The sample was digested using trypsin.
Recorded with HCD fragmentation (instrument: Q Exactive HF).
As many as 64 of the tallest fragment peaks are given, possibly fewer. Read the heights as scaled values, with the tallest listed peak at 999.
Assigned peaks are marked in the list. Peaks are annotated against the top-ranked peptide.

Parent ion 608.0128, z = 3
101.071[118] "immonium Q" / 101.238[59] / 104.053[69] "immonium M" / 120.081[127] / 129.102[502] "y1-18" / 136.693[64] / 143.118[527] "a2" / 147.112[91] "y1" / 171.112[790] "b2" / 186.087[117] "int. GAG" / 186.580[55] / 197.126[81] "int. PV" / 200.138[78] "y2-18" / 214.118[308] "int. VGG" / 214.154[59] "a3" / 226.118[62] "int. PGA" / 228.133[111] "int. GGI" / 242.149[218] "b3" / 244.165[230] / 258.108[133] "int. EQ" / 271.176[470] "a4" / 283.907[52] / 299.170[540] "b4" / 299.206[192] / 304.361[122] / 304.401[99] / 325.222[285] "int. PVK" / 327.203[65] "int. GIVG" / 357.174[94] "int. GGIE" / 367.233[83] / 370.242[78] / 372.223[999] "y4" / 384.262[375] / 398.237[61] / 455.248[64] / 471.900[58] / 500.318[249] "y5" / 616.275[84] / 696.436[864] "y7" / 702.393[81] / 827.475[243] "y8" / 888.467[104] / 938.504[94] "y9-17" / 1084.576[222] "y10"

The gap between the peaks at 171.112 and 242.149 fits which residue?
A difference of 71.037 is observed; it matches alanine (A), residue mass 71.037.

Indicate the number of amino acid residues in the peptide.
19 amino acid residues.

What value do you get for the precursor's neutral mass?
First m/z − 1.00728, then × 3: 1821.017 Da.

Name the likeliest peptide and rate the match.
1. LGAGIVGGIEQMPVKPGAK (firm)

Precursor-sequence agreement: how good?
Compared with the calculated m/z (608.0134), the error amounts to -0.9 ppm.